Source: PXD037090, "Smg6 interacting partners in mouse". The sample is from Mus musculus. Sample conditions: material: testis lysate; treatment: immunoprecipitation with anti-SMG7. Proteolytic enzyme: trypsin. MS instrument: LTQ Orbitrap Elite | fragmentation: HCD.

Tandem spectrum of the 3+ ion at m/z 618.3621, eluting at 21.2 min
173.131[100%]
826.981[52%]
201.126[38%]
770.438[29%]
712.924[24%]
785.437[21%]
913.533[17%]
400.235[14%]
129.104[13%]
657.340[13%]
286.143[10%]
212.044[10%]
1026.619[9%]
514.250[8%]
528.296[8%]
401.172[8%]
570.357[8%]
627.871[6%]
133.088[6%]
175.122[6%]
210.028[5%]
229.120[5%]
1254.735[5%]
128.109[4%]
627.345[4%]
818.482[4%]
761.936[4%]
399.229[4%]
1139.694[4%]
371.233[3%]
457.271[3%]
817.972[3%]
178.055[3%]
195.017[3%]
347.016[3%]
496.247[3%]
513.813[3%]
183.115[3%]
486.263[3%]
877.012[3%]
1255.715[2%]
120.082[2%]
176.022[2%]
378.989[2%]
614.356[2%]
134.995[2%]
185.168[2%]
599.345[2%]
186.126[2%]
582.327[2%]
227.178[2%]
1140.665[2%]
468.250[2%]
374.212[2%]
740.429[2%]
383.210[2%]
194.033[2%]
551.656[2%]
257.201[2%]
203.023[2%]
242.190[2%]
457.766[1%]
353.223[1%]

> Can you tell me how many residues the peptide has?
17 amino acid residues.

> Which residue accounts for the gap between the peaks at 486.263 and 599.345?
Gap of 113.082 observed, consistent with residue mass 113.084 for leucine or isoleucine (L/I).

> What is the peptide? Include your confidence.
- TVIDGLDLLKKEQPGAR, probability 0.90

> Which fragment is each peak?
a2 173.131, y1 175.122, b2-H2O 183.115, b2 201.126, int. LL 227.178, int. ID 229.120, int. LK 242.190, int. KK 257.201, int. IDG 286.143, y4-NH3 383.210, int. IDGL 399.229, y4 400.235, int. DGLD 401.172, y8++ 457.271, b5-H2O 468.250, b5 486.263, y9++ 513.813, y5 528.296, y15+++ 551.656, y10++ 570.357, b6 599.345, y11++ 627.871, y6 657.340, y13++ 712.924, y14++ 770.438, y7 785.437, y15-H2O++ 817.972, y15++ 826.981, y8 913.533, y9 1026.619, y11 1254.735